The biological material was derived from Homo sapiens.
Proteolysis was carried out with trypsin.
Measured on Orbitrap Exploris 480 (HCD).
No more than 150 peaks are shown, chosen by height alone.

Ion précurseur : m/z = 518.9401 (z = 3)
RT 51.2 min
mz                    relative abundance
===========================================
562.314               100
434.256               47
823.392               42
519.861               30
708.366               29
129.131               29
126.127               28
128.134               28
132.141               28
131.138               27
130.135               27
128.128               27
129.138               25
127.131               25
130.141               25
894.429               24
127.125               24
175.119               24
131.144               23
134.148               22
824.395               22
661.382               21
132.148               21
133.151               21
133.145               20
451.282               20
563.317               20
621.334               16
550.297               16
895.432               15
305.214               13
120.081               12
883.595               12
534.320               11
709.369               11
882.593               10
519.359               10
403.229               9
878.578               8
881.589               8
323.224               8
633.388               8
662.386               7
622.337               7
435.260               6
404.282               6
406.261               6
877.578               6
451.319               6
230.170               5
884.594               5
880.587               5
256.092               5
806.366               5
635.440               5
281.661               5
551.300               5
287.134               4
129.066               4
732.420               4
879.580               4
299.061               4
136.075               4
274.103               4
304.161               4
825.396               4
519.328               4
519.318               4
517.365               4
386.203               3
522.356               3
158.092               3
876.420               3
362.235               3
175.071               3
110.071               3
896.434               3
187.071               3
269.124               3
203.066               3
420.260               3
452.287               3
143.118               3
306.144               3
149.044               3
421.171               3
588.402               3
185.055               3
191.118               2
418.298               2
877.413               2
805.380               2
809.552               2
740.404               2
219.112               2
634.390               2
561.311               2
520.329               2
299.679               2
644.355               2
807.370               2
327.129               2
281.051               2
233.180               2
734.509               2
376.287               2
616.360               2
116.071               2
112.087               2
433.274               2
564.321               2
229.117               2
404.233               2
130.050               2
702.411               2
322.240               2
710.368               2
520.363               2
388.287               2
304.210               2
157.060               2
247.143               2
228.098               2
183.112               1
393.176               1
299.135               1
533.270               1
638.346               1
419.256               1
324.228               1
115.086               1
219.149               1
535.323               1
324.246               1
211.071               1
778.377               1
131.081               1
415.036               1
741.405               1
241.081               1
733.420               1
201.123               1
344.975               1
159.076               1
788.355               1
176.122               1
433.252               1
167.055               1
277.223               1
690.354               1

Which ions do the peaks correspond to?
y1 = 175.119; y2 = 304.161; y3 = 403.229; y4 = 550.297; y5 = 621.334; y6 = 708.366; y7 = 823.392; y8 = 894.429; b1 = 434.256; b2 = 562.314; b3 = 661.382; b4 = 732.420; y1-NH3 = 158.092; y2-NH3 = 287.134; y3-NH3 = 386.203; y4-NH3 = 533.270; y6-H2O = 690.354; y7-H2O = 805.380; y7-NH3 = 806.366; y8-H2O = 876.420; b3-NH3 = 644.355; a1 = 406.261; a2 = 534.320; a3 = 633.388; int(SA-CO) = 131.081; int(SA) = 159.076; int(N[+0.9840]S-CO) = 175.071; int(N[+0.9840]S-H2O) = 185.055; int(AN[+0.9840]) = 187.071; int(AF-CO) = 191.118; int(VE-CO) = 201.123; int(N[+0.9840]S) = 203.066; int(AF) = 219.112; int(FV-CO) = 219.149; int(VE) = 229.117; int(FV) = 247.143; int(AN[+0.9840]S-H2O) = 256.092; int(AN[+0.9840]S) = 274.103; int(SAF) = 306.144; int(N[+0.9840]SAF) = 421.171; immonium R-NH3 = 112.087; immonium F = 120.081; cleaved tag = 305.214; reporter = 126.127; reporter = 127.125; reporter = 127.131; reporter = 128.128; reporter = 128.134; reporter = 129.131; reporter = 129.138; reporter = 130.135; reporter = 130.141; reporter = 131.138; reporter = 131.144; reporter = 132.141; reporter = 132.148; reporter = 133.145; reporter = 133.151; reporter = 134.148; y1 iso1 = 176.122; y3 iso1 = 404.233; b1 iso1 = 435.260; a2 iso1 = 535.323; y4 iso1 = 551.300; b2 iso1 = 563.317; b2 iso2 = 564.321; y5 iso1 = 622.337; a3 iso1 = 634.390; b3 iso1 = 662.386; y6 iso1 = 709.369; y6 iso2 = 710.368; b4 iso1 = 733.420; y7-NH3 iso1 = 807.370; y7 iso1 = 824.395; y7 iso2 = 825.396; y8 iso1 = 895.432; y8 iso2 = 896.434

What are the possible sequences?
[+304.2071]-EQVAN[+0.9840]SAFVER
Conf.: very high